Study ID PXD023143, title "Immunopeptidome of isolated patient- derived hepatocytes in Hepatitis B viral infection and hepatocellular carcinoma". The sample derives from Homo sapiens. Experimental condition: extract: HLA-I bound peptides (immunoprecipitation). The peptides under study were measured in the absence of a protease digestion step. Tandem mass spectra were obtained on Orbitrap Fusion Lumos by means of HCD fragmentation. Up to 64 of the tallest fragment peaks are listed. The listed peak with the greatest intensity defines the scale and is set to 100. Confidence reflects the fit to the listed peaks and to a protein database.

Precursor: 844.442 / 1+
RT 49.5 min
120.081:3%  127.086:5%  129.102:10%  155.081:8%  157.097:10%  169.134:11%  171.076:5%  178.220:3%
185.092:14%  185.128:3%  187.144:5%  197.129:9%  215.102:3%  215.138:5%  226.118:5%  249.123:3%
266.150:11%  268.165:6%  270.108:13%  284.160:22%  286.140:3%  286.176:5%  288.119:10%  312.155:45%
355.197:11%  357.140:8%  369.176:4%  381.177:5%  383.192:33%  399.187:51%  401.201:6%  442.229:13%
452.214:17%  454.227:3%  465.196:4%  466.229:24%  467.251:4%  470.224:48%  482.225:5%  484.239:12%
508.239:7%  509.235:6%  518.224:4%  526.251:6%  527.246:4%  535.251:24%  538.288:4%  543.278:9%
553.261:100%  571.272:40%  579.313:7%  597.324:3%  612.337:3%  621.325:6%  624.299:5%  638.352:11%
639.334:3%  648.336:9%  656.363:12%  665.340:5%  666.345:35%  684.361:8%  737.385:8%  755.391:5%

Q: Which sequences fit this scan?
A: SPVDATIAA (confidence 0.99)

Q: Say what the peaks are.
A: b6-H2O (553.261) | b4 (399.187) | b5 (470.224) | internal PVD (312.155) | b6 (571.272) | b7-H2O (666.345) | internal PVDA (383.192) | b3 (284.160) | b5-H2O (452.214) | b2 (185.092) | internal DAT-H2O (270.108) | a5 (442.229) | internal PVDAT (484.239) | a7 (656.363) | internal PV-CO (169.134) | internal DAT (288.119) | a2 (157.097) | internal PV (197.129) | y6-H2O (543.278) | b8-H2O (737.385) | b7 (684.361) | internal DATI (401.201) | internal ATI-H2O (268.165) | b8 (755.391) | b4-H2O (381.177) | internal TI (215.138) | internal TI-CO (187.144) | internal ATI (286.176) | internal VDA (286.140) | internal VD (215.102) | internal IA (185.128) | internal PVDATI (597.324)

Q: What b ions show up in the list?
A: b2, b3, b4, b5, b6, b7 and b8.

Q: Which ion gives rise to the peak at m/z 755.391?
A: Assignment for m/z 755.391: b8, i.e. the first 8 residues (SPVDATIA), charge 1+.

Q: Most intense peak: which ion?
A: At m/z 553.261 the ion is b6-H2O, which denotes the first 6 residues (SPVDAT), charge 1+ after loss of water.

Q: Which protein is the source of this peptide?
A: Glutathione hydrolase 5 proenzyme (GGT5, P36269), residues 66 to 74.